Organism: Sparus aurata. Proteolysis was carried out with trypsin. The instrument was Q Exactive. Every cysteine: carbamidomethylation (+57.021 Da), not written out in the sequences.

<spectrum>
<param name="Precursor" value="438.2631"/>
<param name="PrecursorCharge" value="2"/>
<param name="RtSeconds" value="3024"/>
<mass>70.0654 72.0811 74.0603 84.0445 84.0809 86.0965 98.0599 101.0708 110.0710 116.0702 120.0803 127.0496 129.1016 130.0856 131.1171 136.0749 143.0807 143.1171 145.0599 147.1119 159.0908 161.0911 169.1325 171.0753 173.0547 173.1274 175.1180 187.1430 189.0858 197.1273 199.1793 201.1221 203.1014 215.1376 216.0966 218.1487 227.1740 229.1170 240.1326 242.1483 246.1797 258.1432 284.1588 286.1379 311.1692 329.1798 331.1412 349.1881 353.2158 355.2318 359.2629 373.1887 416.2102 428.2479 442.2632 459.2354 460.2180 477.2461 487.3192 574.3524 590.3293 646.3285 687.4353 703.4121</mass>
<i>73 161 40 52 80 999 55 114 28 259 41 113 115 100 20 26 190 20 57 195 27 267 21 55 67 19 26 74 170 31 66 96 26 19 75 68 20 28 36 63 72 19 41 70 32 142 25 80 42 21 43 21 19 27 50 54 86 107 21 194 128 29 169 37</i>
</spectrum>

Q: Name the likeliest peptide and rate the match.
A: STLSQLVK
Assignment confidence: 99%

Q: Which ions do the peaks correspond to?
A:
72.0811: immonium V
74.0603: immonium T
84.0445: immonium Q-NH3
84.0809: immonium K-NH3
86.0965: immonium L/I
101.0708: immonium Q
129.1016: y1-H2O
130.0856: y1-NH3
147.1119: y1
161.0911: a2
171.0753: b2-H2O
173.1274: int LS-CO
187.1430: int TL-CO
189.0858: b2
197.1273: int TL-H2O
201.1221: int LS
215.1376: int TL
216.0966: int SQ
242.1483: int QL
246.1797: y2
284.1588: b3-H2O
311.1692: int LSQ-H2O
329.1798: int LSQ
359.2629: y3
428.2479: int SQLV
442.2632: int LSQL
487.3192: y4
574.3524: y5
687.4353: y6
Probably co-isolated: GDLIQMAK, 2+, precursor 438.24. Ions: b2 173.0547, y2 218.1487, b3 286.1379, y3 349.1881, y4 477.2461, y5 590.3293, y6 703.4121